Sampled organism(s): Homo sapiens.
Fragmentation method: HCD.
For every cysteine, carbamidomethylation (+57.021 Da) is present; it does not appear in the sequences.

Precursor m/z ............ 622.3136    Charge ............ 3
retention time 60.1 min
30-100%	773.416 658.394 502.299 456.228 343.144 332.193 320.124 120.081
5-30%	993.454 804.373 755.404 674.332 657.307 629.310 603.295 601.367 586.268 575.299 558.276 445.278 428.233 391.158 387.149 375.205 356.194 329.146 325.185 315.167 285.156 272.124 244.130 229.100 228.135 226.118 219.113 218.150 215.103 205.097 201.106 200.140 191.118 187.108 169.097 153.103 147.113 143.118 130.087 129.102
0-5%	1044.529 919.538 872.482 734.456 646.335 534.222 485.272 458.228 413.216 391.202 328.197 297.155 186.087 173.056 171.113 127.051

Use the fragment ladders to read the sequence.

In neutral form, the 3+ precursor at m/z 622.3136 has a mass of 1863.919 Da.

y ions read from the C-terminal end; the starting point is water plus a proton (19.018):
y1 147.113: +128.095 = K
y2 218.150: +71.037 = A
y3 332.193: +114.043 = N
y4 445.278: +113.085 = L/I
y5 502.299: +57.021 = G
y6 601.367: +99.068 = V
y7 658.394: +57.027 = G
y8 773.416: +115.022 = D
y9 872.482: +99.066 = V
y11 1044.529: +172.047 = a gap that fits D + G (order open)
The gap from the last y ion to the whole peptide (MH+) is 820.40, which corresponds to an open gap

From a start of one proton (1.007), the b ions read from the N-terminal end:
b2 229.100: +228.093 = a gap that fits D + L/I, or E + V, or M + P, or N + N (order open)
b3 343.144: +114.044 = N
b4 456.228: +113.084 = L/I
b5 603.295: +147.067 = F
b6 674.332: +71.037 = A
b? 993.454: +319.122 = an open gap

Joining the ladders at b 674.332 and y 1044.529: 147.07 = F

Putting the steps together: (228.093 Da)NLFAF(172.047 Da)VDGVGLNAK. This is not a full sequence. Mass does not tell L from I, so L stands for either.

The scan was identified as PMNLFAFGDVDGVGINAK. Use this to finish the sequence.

PM weighs 228.093, for the gap of 228.093.
GD weighs 172.048, for the gap of 172.047.
The whole peptide comes to 1863.919 Da, against 1863.919 measured.

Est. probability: 99%
Marked peaks:
120.081 → imm F
129.102 → y1-H2O
130.087 → y1-NH3
143.118 → GI-CO internal
147.113 → y1
171.113 → GI internal
173.056 → GD internal
186.087 → NA internal
187.108 → DV-CO internal
191.118 → FA-CO internal
200.140 → y2-H2O
201.106 → a2
205.097 → FG internal
215.103 → DV internal
218.150 → y2
219.113 → FA internal
228.135 → NL internal
229.100 → b2
272.124 → GDV internal
285.156 → GIN internal
315.167 → y3-NH3
320.124 → FGD internal
329.146 → DGVG internal
332.193 → y3
343.144 → b3
356.194 → GINA internal
375.205 → NLF internal
387.149 → GDVD internal
428.233 → y9-NH3++
445.278 → y4
456.228 → b4
485.272 → y5-NH3
502.299 → y5
575.299 → a5
586.268 → b5-NH3
601.367 → y6
603.295 → b5
646.335 → a6
657.307 → b6-NH3
658.394 → y7
674.332 → b6
755.404 → y8-H2O
773.416 → y8
804.373 → b7-NH3
872.482 → y9
993.454 → b9
1044.529 → y11